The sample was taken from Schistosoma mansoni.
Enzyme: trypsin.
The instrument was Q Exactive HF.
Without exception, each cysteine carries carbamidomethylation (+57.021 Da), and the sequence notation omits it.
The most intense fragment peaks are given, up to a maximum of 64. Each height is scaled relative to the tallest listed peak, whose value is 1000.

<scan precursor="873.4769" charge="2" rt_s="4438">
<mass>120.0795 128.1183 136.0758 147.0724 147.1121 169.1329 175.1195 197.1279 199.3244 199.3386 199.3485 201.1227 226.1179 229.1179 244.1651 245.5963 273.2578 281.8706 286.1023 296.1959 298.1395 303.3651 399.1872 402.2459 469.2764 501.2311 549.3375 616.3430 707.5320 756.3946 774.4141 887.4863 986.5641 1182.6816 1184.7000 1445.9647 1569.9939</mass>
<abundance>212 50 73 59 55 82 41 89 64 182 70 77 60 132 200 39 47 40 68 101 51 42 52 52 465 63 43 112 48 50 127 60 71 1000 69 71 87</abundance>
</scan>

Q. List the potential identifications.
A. LDSTFPVVLSAFPQPK
Estimated probability: 99%

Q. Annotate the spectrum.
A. {"120.0795": "immonium F", "147.1121": "y1", "169.1329": "int. PV-CO", "197.1279": "int. PV", "201.1227": "a2", "226.1179": "int. PQ", "229.1179": "b2", "244.1651": "y2", "296.1959": "int. PVV", "298.1395": "b3-H2O", "399.1872": "b4-H2O", "469.2764": "y4", "616.3430": "y5", "756.3946": "y7-H2O", "774.4141": "y7", "887.4863": "y8", "986.5641": "y9", "1182.6816": "y11"}

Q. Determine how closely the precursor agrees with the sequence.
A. The calculated m/z is 873.4773, so the error is -0.4 ppm.